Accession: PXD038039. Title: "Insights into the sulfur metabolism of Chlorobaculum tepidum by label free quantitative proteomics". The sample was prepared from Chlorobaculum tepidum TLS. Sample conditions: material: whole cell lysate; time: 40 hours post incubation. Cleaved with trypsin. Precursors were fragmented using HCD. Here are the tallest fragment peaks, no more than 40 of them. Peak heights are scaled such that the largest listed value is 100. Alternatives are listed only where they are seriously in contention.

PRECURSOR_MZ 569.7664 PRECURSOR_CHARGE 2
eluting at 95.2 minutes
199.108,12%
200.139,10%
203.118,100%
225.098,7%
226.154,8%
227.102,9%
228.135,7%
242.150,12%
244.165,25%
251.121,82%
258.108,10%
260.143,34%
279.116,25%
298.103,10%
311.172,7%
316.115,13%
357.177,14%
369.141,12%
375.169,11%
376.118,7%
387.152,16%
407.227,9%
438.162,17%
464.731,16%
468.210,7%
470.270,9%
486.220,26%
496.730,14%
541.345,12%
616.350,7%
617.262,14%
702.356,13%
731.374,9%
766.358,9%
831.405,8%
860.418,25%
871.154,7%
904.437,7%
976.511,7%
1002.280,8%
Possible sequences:
1. FMEDAAVMKP, very likely
Calculated monoisotopic mass: 1137.5199 Da; Share of listed intensity explained: 40%; From protein: Probable transaldolase (tal, Q8KGF8); Position in protein: 213-222; Measured neutral mass: 1137.518 Da
Matched peaks:
199.108,12% <unassigned>
200.139,10% <unassigned>
203.118,100% <unassigned>
225.098,7% <unassigned>
226.154,8% <y2-H2O>
227.102,9% <unassigned>
228.135,7% <unassigned>
242.150,12% <internal AAV>
244.165,25% <y2>
251.121,82% <a2>
258.108,10% <internal DAA>
260.143,34% <unassigned>
279.116,25% <b2>
298.103,10% <internal EDA-H2O>
311.172,7% <unassigned>
316.115,13% <internal EDA>
357.177,14% <internal DAAV>
369.141,12% <unassigned>
375.169,11% <unassigned>
376.118,7% <internal MED>
387.152,16% <internal EDAA>
407.227,9% <unassigned>
438.162,17% <unassigned>
464.731,16% <unassigned>
468.210,7% <unassigned>
470.270,9% <unassigned>
486.220,26% <unassigned>
496.730,14% <unassigned>
541.345,12% <unassigned>
616.350,7% <y6>
617.262,14% <unassigned>
702.356,13% <unassigned>
731.374,9% <y7>
766.358,9% <unassigned>
831.405,8% <unassigned>
860.418,25% <y8>
871.154,7% <unassigned>
904.437,7% <unassigned>
976.511,7% <unassigned>
1002.280,8% <unassigned>